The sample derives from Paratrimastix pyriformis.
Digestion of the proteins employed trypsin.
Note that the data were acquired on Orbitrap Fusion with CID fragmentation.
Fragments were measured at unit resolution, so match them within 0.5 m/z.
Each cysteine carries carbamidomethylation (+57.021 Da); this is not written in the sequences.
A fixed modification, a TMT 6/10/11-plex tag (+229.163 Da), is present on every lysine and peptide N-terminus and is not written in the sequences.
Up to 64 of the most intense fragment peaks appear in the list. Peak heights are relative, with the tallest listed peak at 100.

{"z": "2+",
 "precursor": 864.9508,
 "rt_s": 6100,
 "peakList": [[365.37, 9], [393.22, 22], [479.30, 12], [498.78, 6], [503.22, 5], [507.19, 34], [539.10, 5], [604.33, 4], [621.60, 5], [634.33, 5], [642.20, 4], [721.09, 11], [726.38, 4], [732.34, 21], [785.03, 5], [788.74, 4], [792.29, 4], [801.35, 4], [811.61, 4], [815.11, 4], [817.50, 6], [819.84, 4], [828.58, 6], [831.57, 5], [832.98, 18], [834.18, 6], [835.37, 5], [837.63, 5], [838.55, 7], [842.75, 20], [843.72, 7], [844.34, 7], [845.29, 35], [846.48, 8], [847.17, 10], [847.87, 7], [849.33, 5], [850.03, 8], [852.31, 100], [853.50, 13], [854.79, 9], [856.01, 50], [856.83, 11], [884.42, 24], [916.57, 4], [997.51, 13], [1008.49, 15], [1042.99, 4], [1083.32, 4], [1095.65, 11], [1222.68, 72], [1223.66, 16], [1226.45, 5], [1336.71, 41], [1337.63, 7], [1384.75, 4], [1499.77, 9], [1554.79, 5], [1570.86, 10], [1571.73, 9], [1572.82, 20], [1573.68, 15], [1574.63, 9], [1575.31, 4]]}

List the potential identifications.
{"YNPQIYSMGTLGR": "99%"}

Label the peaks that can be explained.
1222.68 is y11, 856.01 is prec-18(2+), 1336.71 is y12, 845.29 is b5, 507.19 is b2, 884.42 is y8, 393.22 is b1, 732.34 is b4, 1223.66 is y11+i, 1008.49 is b6, 997.51 is y9, 479.30 is a2, 1095.65 is b7, 721.09 is y7, 365.37 is a1, 846.48 is b5+i, 1337.63 is y12+i, 828.58 is b5-17, 817.50 is a5, 503.22 is y5, 634.33 is y6, 1554.79 is b12, 1226.45 is b8, 1384.75 is b10, 604.33 is b3

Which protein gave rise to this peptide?
Ubiquitin thioesterase OTU1 (PAPYR_8426, A0ABQ8UAQ2), residues 846 to 858.

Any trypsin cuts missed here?
No.